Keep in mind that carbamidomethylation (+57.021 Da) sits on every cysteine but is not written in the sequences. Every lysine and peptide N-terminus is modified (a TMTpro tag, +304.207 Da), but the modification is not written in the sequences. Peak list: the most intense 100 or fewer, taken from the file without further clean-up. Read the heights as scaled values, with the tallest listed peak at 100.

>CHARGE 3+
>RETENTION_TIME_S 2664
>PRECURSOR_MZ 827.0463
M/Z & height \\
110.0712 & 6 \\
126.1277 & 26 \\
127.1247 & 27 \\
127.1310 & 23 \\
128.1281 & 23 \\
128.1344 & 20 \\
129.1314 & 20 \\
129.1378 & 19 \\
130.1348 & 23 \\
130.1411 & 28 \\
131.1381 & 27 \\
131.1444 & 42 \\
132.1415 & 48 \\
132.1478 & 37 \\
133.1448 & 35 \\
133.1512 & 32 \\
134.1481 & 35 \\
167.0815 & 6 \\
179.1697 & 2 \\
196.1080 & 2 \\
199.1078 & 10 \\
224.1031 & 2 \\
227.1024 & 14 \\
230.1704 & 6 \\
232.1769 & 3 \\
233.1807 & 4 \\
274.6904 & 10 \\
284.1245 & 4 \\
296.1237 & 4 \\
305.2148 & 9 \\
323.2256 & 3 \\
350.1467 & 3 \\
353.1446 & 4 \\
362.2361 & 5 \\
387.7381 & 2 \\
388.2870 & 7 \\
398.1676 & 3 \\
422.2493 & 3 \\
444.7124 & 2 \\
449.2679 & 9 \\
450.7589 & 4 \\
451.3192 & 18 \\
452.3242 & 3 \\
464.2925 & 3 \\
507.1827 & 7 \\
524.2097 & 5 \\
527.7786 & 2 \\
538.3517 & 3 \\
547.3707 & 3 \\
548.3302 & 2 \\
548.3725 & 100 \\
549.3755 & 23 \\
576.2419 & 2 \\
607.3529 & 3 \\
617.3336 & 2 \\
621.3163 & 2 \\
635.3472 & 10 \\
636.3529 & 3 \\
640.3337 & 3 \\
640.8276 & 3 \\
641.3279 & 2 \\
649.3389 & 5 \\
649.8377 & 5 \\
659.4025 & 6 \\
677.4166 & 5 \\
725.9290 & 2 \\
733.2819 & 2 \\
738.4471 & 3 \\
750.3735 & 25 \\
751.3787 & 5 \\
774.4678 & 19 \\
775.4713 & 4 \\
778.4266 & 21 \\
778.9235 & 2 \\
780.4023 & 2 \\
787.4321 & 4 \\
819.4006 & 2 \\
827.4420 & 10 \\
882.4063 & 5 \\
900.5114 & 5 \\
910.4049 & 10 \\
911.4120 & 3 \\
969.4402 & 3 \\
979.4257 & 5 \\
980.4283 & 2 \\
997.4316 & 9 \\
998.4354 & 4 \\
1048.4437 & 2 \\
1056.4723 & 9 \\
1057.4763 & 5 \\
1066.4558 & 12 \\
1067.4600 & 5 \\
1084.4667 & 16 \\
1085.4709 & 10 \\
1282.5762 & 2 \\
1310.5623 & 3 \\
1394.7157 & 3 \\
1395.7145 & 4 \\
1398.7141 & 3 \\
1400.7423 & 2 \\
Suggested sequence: GSWDCSSPEGNGS[Phospho]PEPK [0.90]
Mods: phosphorylation on S13
Elemental formula: C89[13C]14H158N23[15N]4O39PS
Explained intensity: 85%
Cleavages seen: 12 of 16
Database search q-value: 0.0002
Observed mass: 2478.117 Da
Assignments: 126.1277 = reporter ion, 127.1247 = reporter ion, 127.1310 = reporter ion, 128.1281 = reporter ion, 128.1344 = reporter ion, 129.1314 = reporter ion, 129.1378 = reporter ion, 130.1348 = reporter ion, 130.1411 = reporter ion, 131.1381 = reporter ion, 131.1444 = reporter ion, 132.1415 = reporter ion, 132.1478 = reporter ion, 133.1448 = reporter ion, 133.1512 = reporter ion, 134.1481 = reporter ion, 199.1078 = PE-28 internal, 227.1024 = PE internal, 274.6904 = y2(2+), 284.1245 = PEG internal, 305.2148 = tag ion, 362.2361 = b1, 387.7381 = y4(2+), 398.1676 = PEGN internal, 422.2493 = y5-98(2+), 449.2679 = b2, 450.7589 = y6-98(2+), 451.3192 = y1, 452.3242 = y1 M+1, 548.3725 = y2, 549.3755 = y2 M+1, 607.3529 = a3, 617.3336 = b3-18, 635.3472 = b3, 636.3529 = b3 M+1, 649.3389 = y10-98(2+), 649.8377 = y10-98(2+) M+1, 659.4025 = y3-18, 677.4166 = y3, 750.3735 = b4, 751.3787 = b4 M+1, 774.4678 = y4, 775.4713 = y4 M+1, 882.4063 = a5, 900.5114 = y6-98, 910.4049 = b5, 911.4120 = b5 M+1, 969.4402 = a6, 979.4257 = b6-18, 980.4283 = b6-18 M+1, 997.4316 = b6, 998.4354 = b6 M+1, 1056.4723 = a7, 1057.4763 = a7 M+1, 1066.4558 = b7-18, 1067.4600 = b7-18 M+1, 1084.4667 = b7, 1085.4709 = b7 M+1, 1282.5762 = a9, 1310.5623 = b9

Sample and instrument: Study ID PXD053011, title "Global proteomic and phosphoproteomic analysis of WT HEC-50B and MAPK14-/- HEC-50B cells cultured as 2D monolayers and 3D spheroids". Derived from Homo sapiens. Protein digestion was performed with trypsin. Instrument: Orbitrap Exploris 480 (fragmentation by HCD).